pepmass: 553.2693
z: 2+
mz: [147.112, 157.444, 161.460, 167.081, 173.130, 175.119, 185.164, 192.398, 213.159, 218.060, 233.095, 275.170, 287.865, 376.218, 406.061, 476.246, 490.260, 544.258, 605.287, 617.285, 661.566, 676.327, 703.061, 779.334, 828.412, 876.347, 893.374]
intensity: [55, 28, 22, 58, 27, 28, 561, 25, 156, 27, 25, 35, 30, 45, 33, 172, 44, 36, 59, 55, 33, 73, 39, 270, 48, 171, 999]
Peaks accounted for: 147.112 y(1) | 275.170 y(3) | 376.218 y(4) | 490.260 y(5) | 605.287 y(6) | 676.327 y(7) | 779.334 y(8) | 893.374 y(9) | 213.159 b(2) | 876.347 y(9)-NH3 | 185.164 a(2) | 544.258 precursor-H2O 2+ | 218.060 internal-NC
Best match: VINCADNTGAK 99%
Modifications: none
Formula: C44H76N14O17S
Calculated mass: 1104.5234 Da
Matched intensity: 80%
Bonds covered: 8 of 10
Protein's organism: Homo sapiens
Precursor neutral mass: 1104.524 Da
Peptide ends: one end was not made by the enzyme

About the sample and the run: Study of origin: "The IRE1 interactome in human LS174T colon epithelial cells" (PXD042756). Organism: Homo sapiens. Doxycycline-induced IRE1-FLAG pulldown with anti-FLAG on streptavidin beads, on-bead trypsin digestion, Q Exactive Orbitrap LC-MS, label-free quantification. Recorded for this sample: strain: LS174T; material: colon epithelial cell line. Protease for the digest: trypsin. What were the spectra measured on? Q Exactive. Peaks come from MaxQuant's processed lists, in which most multiply charged fragments are given as 1+.